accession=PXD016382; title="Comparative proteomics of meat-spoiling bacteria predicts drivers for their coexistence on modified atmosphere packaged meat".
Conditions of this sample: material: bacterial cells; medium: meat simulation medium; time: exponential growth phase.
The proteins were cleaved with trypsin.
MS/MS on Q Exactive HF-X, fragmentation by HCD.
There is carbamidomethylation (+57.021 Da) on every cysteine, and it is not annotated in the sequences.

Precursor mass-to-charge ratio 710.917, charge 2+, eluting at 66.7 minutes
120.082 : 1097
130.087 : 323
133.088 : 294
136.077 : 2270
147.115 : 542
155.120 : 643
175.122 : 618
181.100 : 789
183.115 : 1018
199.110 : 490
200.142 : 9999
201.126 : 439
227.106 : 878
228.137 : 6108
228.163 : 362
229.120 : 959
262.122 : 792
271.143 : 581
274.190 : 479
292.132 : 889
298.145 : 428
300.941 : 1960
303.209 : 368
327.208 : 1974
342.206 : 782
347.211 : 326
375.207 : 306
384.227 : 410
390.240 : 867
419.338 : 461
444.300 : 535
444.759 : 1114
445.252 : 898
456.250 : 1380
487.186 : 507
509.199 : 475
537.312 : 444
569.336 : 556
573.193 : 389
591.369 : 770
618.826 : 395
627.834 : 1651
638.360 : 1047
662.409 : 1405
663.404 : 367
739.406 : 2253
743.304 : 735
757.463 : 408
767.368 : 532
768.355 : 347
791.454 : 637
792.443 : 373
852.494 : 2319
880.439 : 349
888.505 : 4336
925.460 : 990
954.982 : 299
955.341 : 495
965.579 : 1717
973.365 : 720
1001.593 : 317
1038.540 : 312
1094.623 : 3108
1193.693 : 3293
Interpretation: NIVELLTTFSGVK [0.99]
Molecular formula: C65H109N15O20 | Intensity explained: 55% | Source protein: UDP-N-acetylmuramoylalanine--D-glutamate ligase (murD, A0A7Z8CWW4) | Taxon: Carnobacterium divergens | Neutral mass: 1419.819 Da | Stretches of unproven order: N1-I2, G11-V12
Identified fragments:
147.115 → y1
303.209 → y3
390.240 → y4
537.312 → y5
638.360 → y6
739.406 → y7
852.494 → y8
965.579 → y9
1094.623 → y10
1193.693 → y11
228.137 → b2
327.208 → b3
456.250 → b4
569.336 → b5
130.087 → y1-NH3
200.142 → a2
201.126 → VE-CO internal
229.120 → VE internal
292.132 → FSG internal
342.206 → IVE internal
120.082 → immonium F